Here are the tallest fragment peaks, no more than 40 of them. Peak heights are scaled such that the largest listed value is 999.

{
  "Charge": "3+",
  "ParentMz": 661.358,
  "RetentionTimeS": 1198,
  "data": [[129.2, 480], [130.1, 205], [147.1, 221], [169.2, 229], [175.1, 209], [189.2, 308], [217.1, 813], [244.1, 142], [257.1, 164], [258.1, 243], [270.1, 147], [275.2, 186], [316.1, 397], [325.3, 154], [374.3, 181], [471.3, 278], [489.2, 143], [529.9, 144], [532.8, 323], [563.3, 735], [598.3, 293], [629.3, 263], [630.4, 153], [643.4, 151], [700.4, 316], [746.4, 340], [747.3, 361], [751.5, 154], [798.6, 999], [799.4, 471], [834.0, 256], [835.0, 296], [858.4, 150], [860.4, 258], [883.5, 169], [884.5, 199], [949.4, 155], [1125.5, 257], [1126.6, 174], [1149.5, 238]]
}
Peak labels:
- y(1) +K, 147.1
- y(2) +Q, 275.2
- y(3) +V, 374.3
- y(4) +P, 471.3
- y(13)++, 700.4
- y(15)++ +PV, 798.6
- y(15)+++, 532.8
- y(16)++ +A, 834.0
- y(17)++ +V, 883.5
- b(2) +SE, 217.1
- b(3) +V, 316.1
- b(11), 1125.5
- b(11)++, 563.3
- y(1)-H2O, 129.2
- y(2)-H2O, 257.1
- y(2)-NH3, 258.1
- b(15)-H2O++, 747.3
- a(2), 189.2
- b(11) M+1, 1126.6
Match: SEVAPVTSRPTSEVAPVQK [99%]
Mods: none
Matched intensity: 60%
Bonds covered: 9 of 18

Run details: Organism of origin: Xenopus laevis. Conditions of this sample: material: egg extract; extract: biotinylated H3.3 N-terminal tail peptide pull-down, streptavidin beads. For digestion, trypsin was used. The spectra come from Orbitrap Fusion, and fragmentation was by HCD. Fragment tolerance: 0.5 m/z.